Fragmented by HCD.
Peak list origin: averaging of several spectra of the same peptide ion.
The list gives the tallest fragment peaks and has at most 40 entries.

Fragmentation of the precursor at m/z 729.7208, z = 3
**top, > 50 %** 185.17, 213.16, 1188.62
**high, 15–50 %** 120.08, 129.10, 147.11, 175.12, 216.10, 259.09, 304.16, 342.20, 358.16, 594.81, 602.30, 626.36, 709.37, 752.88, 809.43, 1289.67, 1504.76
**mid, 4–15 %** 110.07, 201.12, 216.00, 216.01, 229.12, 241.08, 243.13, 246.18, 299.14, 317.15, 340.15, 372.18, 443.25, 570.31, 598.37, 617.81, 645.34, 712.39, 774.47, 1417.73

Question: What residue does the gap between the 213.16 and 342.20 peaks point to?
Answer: Taking the difference yields 129.04, in agreement with glutamate (E), residue mass 129.04.

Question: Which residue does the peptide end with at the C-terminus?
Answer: Lysine [K].

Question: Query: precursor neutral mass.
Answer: 2186.141 Da, obtained as 3 × (m/z − 1.00728).

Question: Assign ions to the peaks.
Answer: y1 at 147.11, y2 at 246.18, y6 at 774.47, y10 at 1188.62, y10²⁺ at 594.81, y11 at 1289.67, y11²⁺ at 645.34, y13 at 1417.73, y13²⁺ at 709.37, y14 at 1504.76, y14²⁺ at 752.88, y15²⁺ at 809.43, b2 at 213.16, b3 at 342.20, b5 at 570.31, y1-H2O at 129.10, a2 at 185.17, int. IS at 201.12, int. SGA at 216.10, int. EV at 229.12, int. EE-H2O at 241.08, int. IE at 243.13, int. EE at 259.09, int. SGAT at 317.15, int. EEV-H2O at 340.15, int. EEV at 358.16, int. IEE at 372.18, immonium F at 120.08

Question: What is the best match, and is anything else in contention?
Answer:
* VIEEVISGATPAMDRPQFVK	very high

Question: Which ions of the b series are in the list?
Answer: b2, b3 and b5.